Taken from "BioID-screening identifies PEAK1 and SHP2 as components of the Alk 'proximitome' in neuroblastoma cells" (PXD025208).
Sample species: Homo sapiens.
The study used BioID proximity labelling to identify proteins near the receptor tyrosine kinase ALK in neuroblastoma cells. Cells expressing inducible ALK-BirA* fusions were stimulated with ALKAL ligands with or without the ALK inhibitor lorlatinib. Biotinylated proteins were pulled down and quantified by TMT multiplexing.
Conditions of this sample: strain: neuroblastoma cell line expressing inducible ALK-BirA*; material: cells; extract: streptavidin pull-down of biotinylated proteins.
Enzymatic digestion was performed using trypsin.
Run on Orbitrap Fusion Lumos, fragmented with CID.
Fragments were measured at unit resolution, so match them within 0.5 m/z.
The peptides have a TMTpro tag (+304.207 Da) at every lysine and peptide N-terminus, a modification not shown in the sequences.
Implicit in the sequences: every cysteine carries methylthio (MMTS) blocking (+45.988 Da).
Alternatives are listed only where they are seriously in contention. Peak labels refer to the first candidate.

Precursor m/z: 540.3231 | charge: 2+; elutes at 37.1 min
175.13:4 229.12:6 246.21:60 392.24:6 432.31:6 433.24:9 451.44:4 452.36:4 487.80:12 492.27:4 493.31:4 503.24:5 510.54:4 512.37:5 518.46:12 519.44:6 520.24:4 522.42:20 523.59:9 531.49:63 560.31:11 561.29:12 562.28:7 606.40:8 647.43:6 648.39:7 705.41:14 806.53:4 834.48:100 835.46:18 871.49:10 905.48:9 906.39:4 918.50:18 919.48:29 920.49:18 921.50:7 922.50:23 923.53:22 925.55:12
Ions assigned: 175.13: y1; 246.21: y2; 392.24: b1; 493.31: b2; 606.40: b3; 705.41: b4; 834.48: b5; 905.48: b6; 229.12: y2-NH3; 806.53: a5; 531.49: precursor-H2O^2; 835.46: b5 isotope; 906.39: b6 isotope
Possible identities:
* STLVEAR	98%
Modified residues: only the fixed ones | Formula: C40[13C]7H83N11[15N]2O15 | Calculated monoisotopic mass: 1078.6307 Da | Precursor error: +0.9 ppm | Intensity explained: 51% | Bonds covered: 6 of 6 | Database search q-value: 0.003 | Measured neutral mass: 1078.632 Da | Residues the ladder does not order: none